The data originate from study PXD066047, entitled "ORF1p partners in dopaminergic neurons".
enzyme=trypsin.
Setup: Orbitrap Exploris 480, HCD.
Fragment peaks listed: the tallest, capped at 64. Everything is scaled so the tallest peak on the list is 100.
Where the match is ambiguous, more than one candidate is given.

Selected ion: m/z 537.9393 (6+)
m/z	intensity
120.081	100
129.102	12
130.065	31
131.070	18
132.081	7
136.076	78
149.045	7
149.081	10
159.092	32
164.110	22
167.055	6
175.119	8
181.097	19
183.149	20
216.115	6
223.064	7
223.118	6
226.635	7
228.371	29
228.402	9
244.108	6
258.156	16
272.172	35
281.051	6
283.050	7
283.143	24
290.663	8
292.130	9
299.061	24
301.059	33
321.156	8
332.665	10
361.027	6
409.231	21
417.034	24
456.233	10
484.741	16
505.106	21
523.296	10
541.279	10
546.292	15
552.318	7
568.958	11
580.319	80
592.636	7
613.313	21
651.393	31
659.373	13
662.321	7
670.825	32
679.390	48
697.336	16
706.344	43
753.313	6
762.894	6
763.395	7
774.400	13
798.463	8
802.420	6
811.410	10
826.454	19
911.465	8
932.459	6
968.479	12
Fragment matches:
immonium F: 120.08
immonium Y: 136.08
immonium W: 159.09
y(1): 175.12
int(GW-CO): 216.12
b(4)++: 226.64
int(GW): 244.11
b(2): 258.16
y(2): 272.17
b(6)++: 290.66
int(YQ): 292.13
y(3): 409.23
y(7)++: 456.23
y(8)++: 484.74
b(5): 523.30
y(9)++: 541.28
y(4): 546.29
y(16)+++: 568.96
b(6): 580.32
y(17)+++: 592.64
y(11)++: 613.31
a(7): 651.39
y(5): 659.37
b(7): 679.39
y(13)++: 697.34
y(6): 774.40
a(8): 798.46
b(8): 826.45
y(7): 911.47
y(8): 968.48
Top candidate: RTPPAGVFYQGWSATPIAN(-nh3)GSLGHDIHHPR (medium)